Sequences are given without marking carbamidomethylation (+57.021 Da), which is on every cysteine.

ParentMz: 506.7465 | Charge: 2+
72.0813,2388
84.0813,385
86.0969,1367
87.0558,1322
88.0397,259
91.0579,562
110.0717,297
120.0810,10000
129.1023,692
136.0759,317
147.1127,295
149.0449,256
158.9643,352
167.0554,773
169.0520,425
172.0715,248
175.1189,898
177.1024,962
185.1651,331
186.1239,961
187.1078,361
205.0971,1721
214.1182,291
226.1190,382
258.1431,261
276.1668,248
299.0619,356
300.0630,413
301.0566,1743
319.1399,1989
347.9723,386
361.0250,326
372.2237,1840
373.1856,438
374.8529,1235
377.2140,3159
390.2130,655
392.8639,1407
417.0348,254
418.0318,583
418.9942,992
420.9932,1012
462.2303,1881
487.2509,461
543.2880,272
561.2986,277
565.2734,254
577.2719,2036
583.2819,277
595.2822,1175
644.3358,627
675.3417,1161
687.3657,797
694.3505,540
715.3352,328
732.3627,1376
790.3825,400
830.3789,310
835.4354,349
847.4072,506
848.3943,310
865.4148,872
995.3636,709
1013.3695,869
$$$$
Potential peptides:
1) FGNVW(+31.99)TTR [90%]
Modifications: dioxidation on W5; Elemental formula: C45H65N13O14; Precursor error: +1.0 ppm; Intensity explained: 51%; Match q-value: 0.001; Protein: Copper resistance protein CopC/CopD (NVIE_014310, A0A060HR63); Protein positions: 242-249; Observed mass: 1011.478 Da
Fragment annotation: y1+ 175.1189; y2+ 276.1668; y3+ 377.2140; y4+ 595.2822; y5+ 694.3505; y7+ 865.4148; b2+ 205.0971; b3+ 319.1399; y4-H2O+ 577.2719; y6-H2O+ 790.3825; y7-H2O+ 847.4072; y7-NH3+ 848.3943; a2+ 177.1024; int(GN) 172.0715; int(NV-CO) 186.1239; int(NV) 214.1182; imm. V 72.0813; imm. N 87.0558; imm. F 120.0810

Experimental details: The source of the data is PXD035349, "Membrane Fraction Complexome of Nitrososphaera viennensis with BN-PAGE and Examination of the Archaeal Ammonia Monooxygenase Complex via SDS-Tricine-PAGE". The sample under study is from Nitrososphaera viennensis EN76. Membrane fractions were isolated by ultracentrifugation, solubilised with DDM and separated by 3-12% BN-PAGE or 15% SDS-Tricine-PAGE. Gel bands were reduced, alkylated and digested with trypsin, chymotrypsin or GluC, then desalted on C18 StageTips. Analysis by nanoLC-MS/MS on a Q Exactive HF-X with HCD. Sample conditions: strain: EN76; material: membrane fraction; medium: freshwater medium with ammonium chloride and pyruvate; setting: continuous bioreactor culture; extract: n-dodecyl-beta-D-maltoside solubilised membrane proteins, gel bands. Protease for the digest: trypsin. Where isotope peaks gave a fragment's charge, it was converted to its singly charged m/z.